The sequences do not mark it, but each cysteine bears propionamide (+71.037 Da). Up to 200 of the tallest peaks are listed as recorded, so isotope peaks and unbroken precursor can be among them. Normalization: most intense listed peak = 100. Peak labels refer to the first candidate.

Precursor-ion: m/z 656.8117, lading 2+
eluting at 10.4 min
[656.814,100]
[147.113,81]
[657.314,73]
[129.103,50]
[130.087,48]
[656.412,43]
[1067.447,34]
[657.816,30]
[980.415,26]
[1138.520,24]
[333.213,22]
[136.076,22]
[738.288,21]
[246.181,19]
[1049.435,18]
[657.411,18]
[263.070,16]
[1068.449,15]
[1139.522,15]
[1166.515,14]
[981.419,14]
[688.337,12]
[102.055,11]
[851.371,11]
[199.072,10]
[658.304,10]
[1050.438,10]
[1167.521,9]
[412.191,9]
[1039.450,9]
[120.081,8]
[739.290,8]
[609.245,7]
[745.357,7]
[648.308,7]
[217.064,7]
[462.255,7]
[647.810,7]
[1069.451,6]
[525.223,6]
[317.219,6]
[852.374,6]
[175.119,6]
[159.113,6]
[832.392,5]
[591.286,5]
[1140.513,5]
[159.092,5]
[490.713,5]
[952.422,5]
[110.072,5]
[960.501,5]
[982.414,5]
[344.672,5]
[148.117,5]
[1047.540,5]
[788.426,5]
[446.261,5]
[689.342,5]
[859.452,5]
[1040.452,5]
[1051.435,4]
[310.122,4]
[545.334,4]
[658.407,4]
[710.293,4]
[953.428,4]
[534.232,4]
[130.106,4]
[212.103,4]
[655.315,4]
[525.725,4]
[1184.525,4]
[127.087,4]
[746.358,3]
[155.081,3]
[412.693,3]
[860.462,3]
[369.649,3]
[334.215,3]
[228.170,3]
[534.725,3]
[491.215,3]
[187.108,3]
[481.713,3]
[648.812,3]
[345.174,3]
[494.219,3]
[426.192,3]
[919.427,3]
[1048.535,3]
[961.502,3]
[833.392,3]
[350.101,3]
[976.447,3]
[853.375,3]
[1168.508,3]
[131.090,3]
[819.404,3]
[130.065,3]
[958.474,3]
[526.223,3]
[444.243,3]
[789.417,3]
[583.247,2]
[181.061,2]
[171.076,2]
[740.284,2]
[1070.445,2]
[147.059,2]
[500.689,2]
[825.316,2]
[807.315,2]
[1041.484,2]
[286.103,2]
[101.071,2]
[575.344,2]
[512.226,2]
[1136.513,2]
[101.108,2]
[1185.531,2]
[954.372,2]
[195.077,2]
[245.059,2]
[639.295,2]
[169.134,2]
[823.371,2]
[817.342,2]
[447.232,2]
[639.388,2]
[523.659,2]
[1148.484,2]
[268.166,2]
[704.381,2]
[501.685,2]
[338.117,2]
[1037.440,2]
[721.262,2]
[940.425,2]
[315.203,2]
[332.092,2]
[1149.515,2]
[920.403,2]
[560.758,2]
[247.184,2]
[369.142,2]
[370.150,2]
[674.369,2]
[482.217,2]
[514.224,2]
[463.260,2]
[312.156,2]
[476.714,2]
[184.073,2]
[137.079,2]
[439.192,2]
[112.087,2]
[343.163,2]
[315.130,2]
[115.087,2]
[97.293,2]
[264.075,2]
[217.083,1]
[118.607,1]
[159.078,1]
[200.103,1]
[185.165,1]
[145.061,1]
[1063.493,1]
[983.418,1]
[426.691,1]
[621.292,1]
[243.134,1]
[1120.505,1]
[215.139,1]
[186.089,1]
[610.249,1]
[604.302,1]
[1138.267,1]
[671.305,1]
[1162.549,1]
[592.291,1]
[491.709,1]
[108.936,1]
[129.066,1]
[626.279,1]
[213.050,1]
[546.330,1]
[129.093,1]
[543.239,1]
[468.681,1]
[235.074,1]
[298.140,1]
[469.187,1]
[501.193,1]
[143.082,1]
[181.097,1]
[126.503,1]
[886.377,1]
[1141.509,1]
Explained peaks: 147.113 is y(1) +K | 246.181 is y(2) +V | 333.213 is y(3) +S | 462.255 is y(4) +E | 575.344 is y(5) +I | 704.381 is y(6) +E | 819.404 is y(7) +D | 338.117 is b(2) +YC | 494.219 is b(3) +R | 609.245 is b(4) +D | 738.288 is b(5) +E | 369.649 is b(5)²⁺ | 851.371 is b(6) +I | 426.192 is b(6)²⁺ | 980.415 is b(7) +E | 490.713 is b(7)²⁺ | 1067.447 is b(8) +S | 534.232 is b(8)²⁺ | 1166.515 is b(9) +V | 129.103 is y(1)-H2O | 130.087 is y(1)-NH3 | 228.170 is y(2)-H2O | 315.203 is y(3)-H2O | 444.243 is y(4)-H2O | 721.262 is b(5)-NH3 | 1049.435 is b(8)-H2O | 525.223 is b(8)-H2O²⁺ | 310.122 is a(2) | 710.293 is a(5) | 952.422 is a(7) | 1039.450 is a(8) | 1138.520 is a(9) | 647.810 is prec-H2O²⁺ | 656.814 is prec²⁺ | 159.113 is int. SV-CO | 187.108 is int. SV | 199.072 is int. ES-H2O | 215.139 is int. EI-CO | 217.083 is int. ES | 243.134 is int. EI | 101.108 is immonium K | 102.055 is immonium E | 112.087 is immonium R-NH3 | 136.076 is immonium Y | 130.106 is y(1)-H2O iso1 | 131.090 is y(1)-NH3 iso1 | 137.079 is immonium Y iso1 | 148.117 is y(1) iso1 | 247.184 is y(2) iso1 | 334.215 is y(3) iso1 | 370.150 is b(5)²⁺ iso1 | 426.691 is b(6)²⁺ iso1 | 463.260 is y(4) iso1 | 491.215 is b(7)²⁺ iso1 | 525.725 is b(8)-H2O²⁺ iso1 | 526.223 is b(8)-H2O²⁺ iso2 | 610.249 is b(4) iso1 | 648.308 is prec-H2O²⁺ iso1 | 648.812 is prec-H2O²⁺ iso2 | 657.314 is prec²⁺ iso1 | 657.816 is prec²⁺ iso2 | 739.290 is b(5) iso1 | 852.374 is b(6) iso1 | 853.375 is b(6) iso2 | 953.428 is a(7) iso1 | 981.419 is b(7) iso1 | 982.414 is b(7) iso2 | 983.418 is b(7) iso3 | 1040.452 is a(8) iso1 | 1050.438 is b(8)-H2O iso1 | 1051.435 is b(8)-H2O iso2 | 1068.449 is b(8) iso1 | 1069.451 is b(8) iso2 | 1070.445 is b(8) iso3 | 1139.522 is a(9) iso1 | 1167.521 is b(9) iso1
Putative IDs:
1) YCRDEIESVK - 0.99
Modifications: only the fixed ones
Chemical formula: C55H89N15O20S
Calculated monoisotopic mass: 1311.6129 Da
Intensity explained: 68%
Backbone bonds with an ion: 8 of 9
Protein: Integrin beta-3 (ITGB3, P05106)
Species: Homo sapiens
Precursor neutral mass: 1311.609 Da
Probable second peptide in the scan: NPSSAGSWNSGSSGPGSTGNR, 3+, precursor 655.29. Ions: 175.119 is y(1) | 212.103 is b(2) | 447.232 is y(4) | 514.224 is b(6) | 591.286 is y(6) | 688.337 is y(7) | 745.357 is y(8) | 832.392 is y(9) | 919.427 is y(10) | 976.447 is y(11)

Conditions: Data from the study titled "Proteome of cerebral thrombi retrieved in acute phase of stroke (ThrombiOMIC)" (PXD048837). Sample: Homo sapiens. Conditions of this sample: material: cerebral thrombus; clinical group: acute ischemic stroke with large vessel occlusion; treatment: mechanical thrombectomy; extract: gel portion 130-40 kDa, in-gel tryptic digest. The digestion used trypsin. Precursors were fragmented using HCD; instrument: Q Exactive.